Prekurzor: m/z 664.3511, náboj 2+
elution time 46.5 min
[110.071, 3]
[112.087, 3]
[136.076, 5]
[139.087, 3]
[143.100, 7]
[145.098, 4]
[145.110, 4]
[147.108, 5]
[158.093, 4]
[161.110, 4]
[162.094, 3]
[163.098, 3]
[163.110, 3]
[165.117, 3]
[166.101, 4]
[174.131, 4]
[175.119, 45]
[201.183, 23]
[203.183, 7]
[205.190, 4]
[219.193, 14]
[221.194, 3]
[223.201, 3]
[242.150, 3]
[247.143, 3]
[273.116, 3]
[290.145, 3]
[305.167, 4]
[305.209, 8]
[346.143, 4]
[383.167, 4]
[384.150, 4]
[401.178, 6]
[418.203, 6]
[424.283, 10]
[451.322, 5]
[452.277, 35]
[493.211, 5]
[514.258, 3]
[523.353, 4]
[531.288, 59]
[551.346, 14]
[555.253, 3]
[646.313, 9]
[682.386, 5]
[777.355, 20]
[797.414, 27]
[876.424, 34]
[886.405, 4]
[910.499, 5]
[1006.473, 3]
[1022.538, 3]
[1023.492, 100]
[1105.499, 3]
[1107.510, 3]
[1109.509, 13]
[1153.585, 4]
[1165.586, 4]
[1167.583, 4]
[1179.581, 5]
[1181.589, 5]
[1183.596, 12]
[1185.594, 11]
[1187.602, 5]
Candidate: [+304.2054]-FVMDIQDR
ID confidence: confident
Modifications: an iTRAQ 8-plex tag on the N-terminus
Elemental formula: C51[13C]7H94N15[15N]O17S
Explained intensity: 50%
Protein match: Inter-alpha-trypsin inhibitor heavy chain H3 (ITIH3, P56652)
Precursor neutral mass: 1326.688 Da
Order not shown by the fragments: none
Peak identities:
m/z 112.087: Imm-R-NH3
m/z 158.093: y1-NH3
m/z 175.119: y1
m/z 242.150: int(IQ)
m/z 273.116: y2-NH3
m/z 290.145: y2
m/z 305.209: cleaved tag
m/z 346.143: int(VMD)
m/z 401.178: y3-NH3
m/z 418.203: y3
m/z 424.283: a1
m/z 452.277: b1
m/z 514.258: y4-NH3
m/z 523.353: a2
m/z 531.288: y4
m/z 551.346: b2
m/z 646.313: y5
m/z 682.386: b3
m/z 777.355: y6
m/z 797.414: b4
m/z 876.424: y7
m/z 910.499: b5
m/z 1153.585: b7

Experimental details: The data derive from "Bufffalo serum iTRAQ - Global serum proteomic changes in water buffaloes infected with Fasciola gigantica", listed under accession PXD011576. Taxonomy: Bos taurus. Recorded for this sample: material: serum; extract: abundant protein depletion (ProteoMiner), tryptic peptides. Protease used: trypsin. Recorded with HCD fragmentation (instrument: LTQ Orbitrap).